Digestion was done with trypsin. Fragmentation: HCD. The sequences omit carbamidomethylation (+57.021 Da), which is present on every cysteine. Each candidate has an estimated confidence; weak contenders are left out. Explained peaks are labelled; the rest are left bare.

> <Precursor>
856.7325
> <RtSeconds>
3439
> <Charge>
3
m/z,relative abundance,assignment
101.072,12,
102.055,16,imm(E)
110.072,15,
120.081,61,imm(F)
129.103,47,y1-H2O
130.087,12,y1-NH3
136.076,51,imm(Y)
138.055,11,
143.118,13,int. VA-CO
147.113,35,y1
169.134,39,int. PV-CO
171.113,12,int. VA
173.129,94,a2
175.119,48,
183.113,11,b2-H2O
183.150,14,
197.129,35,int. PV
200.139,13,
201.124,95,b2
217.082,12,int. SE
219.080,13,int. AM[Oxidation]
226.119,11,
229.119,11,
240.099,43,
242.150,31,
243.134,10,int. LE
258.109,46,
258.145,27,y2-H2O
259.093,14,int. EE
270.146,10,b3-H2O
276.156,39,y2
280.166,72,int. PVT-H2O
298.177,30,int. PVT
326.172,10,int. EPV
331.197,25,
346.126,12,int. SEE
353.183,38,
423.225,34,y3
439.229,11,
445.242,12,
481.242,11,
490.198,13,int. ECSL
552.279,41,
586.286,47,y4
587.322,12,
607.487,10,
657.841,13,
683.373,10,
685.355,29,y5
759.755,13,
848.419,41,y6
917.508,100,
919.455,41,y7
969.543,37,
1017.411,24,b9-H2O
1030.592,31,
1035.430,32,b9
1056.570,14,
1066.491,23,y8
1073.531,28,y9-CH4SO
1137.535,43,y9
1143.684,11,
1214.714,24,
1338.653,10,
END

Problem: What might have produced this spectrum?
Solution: SLSEECSLEPVTVAM[Oxidation]AYVYFEK
Match confidence: 99%
Other possibilities: none
Likely also present: EQLQALIPYVLNPSK, 2+, precursor 856.98. Ions: 258.109 [b2] | 331.197 [y3] | 445.242 [y4] | 683.373 [b6] | 917.508 [y8] | 1030.592 [y9] | 1056.570 [b9] | 1143.684 [y10] | 1214.714 [y11]